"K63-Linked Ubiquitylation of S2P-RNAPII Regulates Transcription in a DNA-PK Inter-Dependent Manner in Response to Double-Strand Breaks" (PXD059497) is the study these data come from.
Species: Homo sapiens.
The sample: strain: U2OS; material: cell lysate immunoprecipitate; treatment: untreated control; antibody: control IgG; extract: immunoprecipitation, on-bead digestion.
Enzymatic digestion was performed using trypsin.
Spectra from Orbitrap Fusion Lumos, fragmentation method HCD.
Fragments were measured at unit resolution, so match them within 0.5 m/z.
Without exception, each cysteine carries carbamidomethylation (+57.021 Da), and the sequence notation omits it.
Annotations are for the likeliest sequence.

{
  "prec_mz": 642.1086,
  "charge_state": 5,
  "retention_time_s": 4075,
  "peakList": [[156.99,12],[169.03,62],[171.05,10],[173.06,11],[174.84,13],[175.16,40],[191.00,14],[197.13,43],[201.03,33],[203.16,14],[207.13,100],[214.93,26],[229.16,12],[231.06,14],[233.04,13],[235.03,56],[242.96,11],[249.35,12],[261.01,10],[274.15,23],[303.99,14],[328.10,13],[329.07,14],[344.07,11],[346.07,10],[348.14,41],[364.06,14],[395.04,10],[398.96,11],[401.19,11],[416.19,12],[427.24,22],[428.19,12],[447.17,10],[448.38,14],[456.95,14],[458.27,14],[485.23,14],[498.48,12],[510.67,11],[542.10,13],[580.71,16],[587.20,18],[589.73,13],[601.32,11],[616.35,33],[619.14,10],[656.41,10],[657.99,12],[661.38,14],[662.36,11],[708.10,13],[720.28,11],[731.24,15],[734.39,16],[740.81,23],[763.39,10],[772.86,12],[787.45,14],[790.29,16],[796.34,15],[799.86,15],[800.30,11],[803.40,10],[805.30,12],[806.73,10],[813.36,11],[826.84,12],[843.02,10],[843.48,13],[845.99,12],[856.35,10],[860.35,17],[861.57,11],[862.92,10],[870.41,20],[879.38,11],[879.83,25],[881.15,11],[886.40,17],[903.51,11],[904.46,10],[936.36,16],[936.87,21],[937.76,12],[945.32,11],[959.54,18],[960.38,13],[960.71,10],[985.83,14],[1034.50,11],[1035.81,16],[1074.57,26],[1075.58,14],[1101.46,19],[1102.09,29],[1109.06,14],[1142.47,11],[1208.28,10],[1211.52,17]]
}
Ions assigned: 175.16: y1, 616.35: y5, 731.24: y6, 860.35: y7, 959.54: y8, 1074.57: y9, 1211.52: y10, 879.38: y15^2+, 936.36: y16^2+, 1035.81: y18^2+, 1109.06: y19^2+, 235.03: b2, 348.14: b3, 207.13: a2, 960.38: y8 isotope, 1075.58: y9 isotope
ID: SFISMEVPVM[+15.9949]VVNGKDDMHDVEDELAKR [favoured, 75%]; SFISM[+15.9949]EVPVMVVNGKDDMHDVEDELAKR [outside chance, 25%]
Species: Homo sapiens